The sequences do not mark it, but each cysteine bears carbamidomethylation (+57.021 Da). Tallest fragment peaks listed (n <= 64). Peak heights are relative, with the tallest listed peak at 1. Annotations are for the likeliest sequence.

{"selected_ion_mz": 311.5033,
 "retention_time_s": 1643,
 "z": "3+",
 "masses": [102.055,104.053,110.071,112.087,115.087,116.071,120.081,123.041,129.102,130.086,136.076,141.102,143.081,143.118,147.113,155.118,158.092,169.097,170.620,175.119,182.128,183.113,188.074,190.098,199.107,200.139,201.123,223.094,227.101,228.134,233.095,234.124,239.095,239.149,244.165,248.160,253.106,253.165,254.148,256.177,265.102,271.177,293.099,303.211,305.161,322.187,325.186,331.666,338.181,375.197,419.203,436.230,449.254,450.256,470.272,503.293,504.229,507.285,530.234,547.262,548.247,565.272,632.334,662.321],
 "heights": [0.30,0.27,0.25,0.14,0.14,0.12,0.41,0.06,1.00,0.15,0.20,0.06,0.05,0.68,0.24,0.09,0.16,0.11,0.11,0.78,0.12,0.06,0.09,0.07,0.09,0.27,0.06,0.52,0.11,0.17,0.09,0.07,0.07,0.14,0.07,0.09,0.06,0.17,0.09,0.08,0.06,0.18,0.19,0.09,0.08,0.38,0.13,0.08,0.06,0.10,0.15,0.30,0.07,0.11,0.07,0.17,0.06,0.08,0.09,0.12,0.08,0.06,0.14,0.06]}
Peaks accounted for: 175.119 = y1 +R, 322.187 = y2 +F, 436.230 = y3 +N, 565.272 = y4 +E, 662.321 = y5 +P, 331.666 = y5++, 200.139 = b2 +AK, 271.177 = b3 +A, 158.092 = y1-NH3, 305.161 = y2-NH3, 419.203 = y3-NH3, 547.262 = y4-H2O, 548.247 = y4-NH3, 182.128 = b2-H2O, 183.113 = b2-NH3, 253.165 = b3-H2O, 254.148 = b3-NH3, 102.055 = imm E, 112.087 = imm R-NH3, 120.081 = imm F
Best candidate: AKAPENFR (confidence 0.98)
PTMs: none
Formula: C41H65N13O12
Mass error: +0.5 ppm
Backbone bonds with an ion: 6 of 7
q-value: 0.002
Neutral mass: 931.488 Da
Order not shown by the fragments: A1-K2

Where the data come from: The sample was obtained from Arabidopsis thaliana. Recorded for this sample: genotype: FER-GFP transgenic; treatment: FER-GFP pull-down. The digestion used trypsin. MS2 spectra: HCD, acquired on Q Exactive Plus.